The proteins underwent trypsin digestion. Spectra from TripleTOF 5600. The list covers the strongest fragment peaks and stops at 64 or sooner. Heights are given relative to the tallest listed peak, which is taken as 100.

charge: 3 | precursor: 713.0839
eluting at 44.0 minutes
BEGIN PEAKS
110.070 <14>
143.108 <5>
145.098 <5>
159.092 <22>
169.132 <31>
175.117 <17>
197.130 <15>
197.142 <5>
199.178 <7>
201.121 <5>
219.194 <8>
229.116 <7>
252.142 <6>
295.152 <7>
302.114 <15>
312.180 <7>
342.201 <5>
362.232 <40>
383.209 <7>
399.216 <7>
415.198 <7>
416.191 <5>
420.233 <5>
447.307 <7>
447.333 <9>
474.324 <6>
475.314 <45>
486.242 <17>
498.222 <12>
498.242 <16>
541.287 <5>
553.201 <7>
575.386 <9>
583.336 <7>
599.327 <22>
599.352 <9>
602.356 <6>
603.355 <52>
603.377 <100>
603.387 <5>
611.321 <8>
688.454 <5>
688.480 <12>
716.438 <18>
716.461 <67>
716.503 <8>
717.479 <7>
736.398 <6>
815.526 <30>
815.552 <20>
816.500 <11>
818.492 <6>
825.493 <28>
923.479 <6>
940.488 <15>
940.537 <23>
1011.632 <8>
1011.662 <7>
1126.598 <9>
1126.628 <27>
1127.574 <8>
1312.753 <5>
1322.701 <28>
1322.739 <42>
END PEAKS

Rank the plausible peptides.
  (itraq8)-GIQLVPVWDIILSSHR: very strong

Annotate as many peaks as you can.
603.377: b3 | 716.461: b4 | 475.314: b2 | 1322.739: y11 | 362.232: b1 | 169.132: internal VP-CO | 815.526: b5 | 825.493: y7 | 940.537: y8 | 159.092: immonium W | 599.327: y5 | 175.117: y1 | 486.242: y4 | 197.130: internal VP | 302.114: internal WD | 110.070: immonium H | 1126.598: y9 | 575.386: a3 | 611.321: internal PVWDI | 312.180: y2 | 415.198: internal WDI | 383.209: internal PVW | 295.152: y2-NH3 | 399.216: y3 | 1011.662: b7 | 923.479: y8-NH3 | 201.121: internal LS | 1312.753: b9 | 342.201: internal DII